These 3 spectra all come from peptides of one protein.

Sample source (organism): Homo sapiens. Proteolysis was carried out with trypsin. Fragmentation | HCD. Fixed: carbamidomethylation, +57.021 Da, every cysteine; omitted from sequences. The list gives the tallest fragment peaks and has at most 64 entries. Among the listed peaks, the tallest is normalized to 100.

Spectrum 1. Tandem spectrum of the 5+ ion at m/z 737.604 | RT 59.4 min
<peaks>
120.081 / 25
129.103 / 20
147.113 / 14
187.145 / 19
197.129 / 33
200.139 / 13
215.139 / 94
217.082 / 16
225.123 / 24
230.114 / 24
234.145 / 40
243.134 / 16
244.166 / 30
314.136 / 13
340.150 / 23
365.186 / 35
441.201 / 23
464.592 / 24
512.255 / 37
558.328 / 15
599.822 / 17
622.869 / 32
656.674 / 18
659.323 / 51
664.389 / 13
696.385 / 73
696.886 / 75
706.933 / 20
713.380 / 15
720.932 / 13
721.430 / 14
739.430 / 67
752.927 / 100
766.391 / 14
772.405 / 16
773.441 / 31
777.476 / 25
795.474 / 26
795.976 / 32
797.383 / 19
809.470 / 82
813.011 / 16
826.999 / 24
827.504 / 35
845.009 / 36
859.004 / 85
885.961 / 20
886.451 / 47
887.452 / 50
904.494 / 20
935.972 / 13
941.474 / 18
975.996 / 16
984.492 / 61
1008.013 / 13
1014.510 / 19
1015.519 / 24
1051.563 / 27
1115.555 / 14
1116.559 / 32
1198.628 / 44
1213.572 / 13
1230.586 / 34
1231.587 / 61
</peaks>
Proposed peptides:
1) TIVRFNRPFLM[+15.9949]IIVPTDTQNIFFMSKVTNPK [0.99]
Marked peaks:
  147.113 y1
  244.166 y2
  558.328 y5
  904.494 y8
  1051.563 y9
  1198.628 y10
  599.822 y10^2
  713.380 y12^2
  935.972 y16^2
  984.492 y17^2
  656.674 y17^3
  215.139 b2
  622.869 b10^2
  696.385 b11^2
  464.592 b11^3
  752.927 b12^2
  809.470 b13^2
  859.004 b14^2
  129.103 y1-H2O
  197.129 b2-H2O
  187.145 a2
  217.082 int(TD)
  230.114 int(TQ)
  314.136 int(PTD)
  120.081 immonium F
  696.886 b11^2 M+1

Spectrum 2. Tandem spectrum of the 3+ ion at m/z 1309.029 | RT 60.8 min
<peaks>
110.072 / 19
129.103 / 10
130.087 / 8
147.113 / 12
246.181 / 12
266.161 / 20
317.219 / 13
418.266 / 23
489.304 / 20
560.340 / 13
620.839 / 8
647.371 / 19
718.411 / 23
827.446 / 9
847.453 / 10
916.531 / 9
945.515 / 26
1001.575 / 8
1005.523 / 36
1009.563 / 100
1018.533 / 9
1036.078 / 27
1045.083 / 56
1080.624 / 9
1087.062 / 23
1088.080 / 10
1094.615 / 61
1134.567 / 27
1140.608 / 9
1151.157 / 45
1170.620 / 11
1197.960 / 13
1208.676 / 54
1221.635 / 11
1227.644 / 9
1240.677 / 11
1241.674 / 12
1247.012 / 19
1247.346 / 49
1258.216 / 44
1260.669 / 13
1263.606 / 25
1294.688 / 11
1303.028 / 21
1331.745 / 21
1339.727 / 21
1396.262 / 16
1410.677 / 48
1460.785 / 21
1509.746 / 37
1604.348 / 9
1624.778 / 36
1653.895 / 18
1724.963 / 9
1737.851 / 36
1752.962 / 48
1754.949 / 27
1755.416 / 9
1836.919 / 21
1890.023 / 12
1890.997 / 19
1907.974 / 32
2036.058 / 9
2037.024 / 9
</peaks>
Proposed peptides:
1) ADLSGITGARNLAVSQVVHKAVLDVFEEGTEASAATAVK [0.99]
Marked peaks:
  147.113 y1
  246.181 y2
  317.219 y3
  418.266 y4
  489.304 y5
  560.340 y6
  647.371 y7
  718.411 y8
  847.453 y9
  1005.523 y11
  1134.567 y12
  1263.606 y13
  1410.677 y14
  1509.746 y15
  1624.778 y16
  1737.851 y17
  1836.919 y18
  1907.974 y19
  2036.058 y20
  1018.533 y20^2
  1087.062 y21^2
  1247.012 y37^3
  1240.677 b13
  620.839 b13^2
  1339.727 b14
  1653.895 b17
  827.446 b17^2
  1752.962 b18
  1890.023 b19
  945.515 b19^2
  1009.563 b20^2
  1045.083 b21^2
  1094.615 b22^2
  1151.157 b23^2
  1208.676 b24^2
  1258.216 b25^2
  1331.745 b26^2
  1396.262 b27^2
  1460.785 b28^2
  1604.348 b31^2
  129.103 y1-H2O
  130.087 y1-NH3
  1036.078 b21-H2O^2
  1724.963 a18
  1303.028 p-H2O^3
  266.161 int(HK)
  110.072 immonium H
  1241.674 b13 M+1
  1247.346 y37^3 M+1

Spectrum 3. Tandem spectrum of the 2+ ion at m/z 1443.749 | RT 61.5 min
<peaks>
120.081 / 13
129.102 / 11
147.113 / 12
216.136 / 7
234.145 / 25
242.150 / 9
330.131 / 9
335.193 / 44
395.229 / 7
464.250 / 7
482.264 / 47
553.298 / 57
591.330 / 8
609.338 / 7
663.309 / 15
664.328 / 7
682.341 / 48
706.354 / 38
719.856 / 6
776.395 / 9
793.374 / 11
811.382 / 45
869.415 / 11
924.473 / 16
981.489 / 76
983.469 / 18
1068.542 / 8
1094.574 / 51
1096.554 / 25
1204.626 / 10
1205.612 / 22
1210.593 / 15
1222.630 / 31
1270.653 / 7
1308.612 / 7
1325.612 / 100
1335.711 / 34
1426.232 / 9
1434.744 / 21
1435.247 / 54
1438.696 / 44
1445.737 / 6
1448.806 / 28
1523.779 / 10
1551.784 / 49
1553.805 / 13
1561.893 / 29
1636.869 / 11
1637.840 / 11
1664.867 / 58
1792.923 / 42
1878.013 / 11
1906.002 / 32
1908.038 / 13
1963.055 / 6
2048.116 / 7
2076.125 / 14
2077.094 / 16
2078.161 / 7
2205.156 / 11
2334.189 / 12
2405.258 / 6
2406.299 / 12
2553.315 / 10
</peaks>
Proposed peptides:
1) FSISRDYNLNDILLQLGIEEAFTSK [0.99]
Marked peaks:
  147.113 y1
  234.145 y2
  335.193 y3
  482.264 y4
  553.298 y5
  682.341 y6
  811.382 y7
  924.473 y8
  981.489 y9
  1094.574 y10
  1222.630 y11
  1335.711 y12
  1448.806 y13
  1561.893 y14
  591.330 b5
  706.354 b6
  869.415 b7
  983.469 b8
  1096.554 b9
  1210.593 b10
  1325.612 b11
  1438.696 b12
  719.856 b12^2
  1551.784 b13
  776.395 b13^2
  1664.867 b14
  1792.923 b15
  1906.002 b16
  1963.055 b17
  2076.125 b18
  2205.156 b19
  2334.189 b20
  2405.258 b21
  129.102 y1-H2O
  216.136 y2-H2O
  464.250 y4-H2O
  664.328 y6-H2O
  793.374 y7-H2O
  1204.626 y11-H2O
  1205.612 y11-NH3
  1068.542 a9
  1523.779 a13
  1636.869 a14
  1878.013 a16
  2048.116 a18
  1434.744 p-H2O^2
  1435.247 p-NH3^2
  242.150 int(LQ)
  330.131 int(EEA)
  120.081 immonium F

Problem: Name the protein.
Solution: Alpha-1-antichymotrypsin (SERPINA3, P01011).

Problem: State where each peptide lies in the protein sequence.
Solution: FSISRDYNLNDILLQLGIEEAFTSK (316-340), ADLSGITGARNLAVSQVVHKAVLDVFEEGTEASAATAVK (341-379), TIVRFNRPFLMIIVPTDTQNIFFMSKVTNPK (391-421).

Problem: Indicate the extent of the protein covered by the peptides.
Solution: In residues: 95 of 423, or 22%.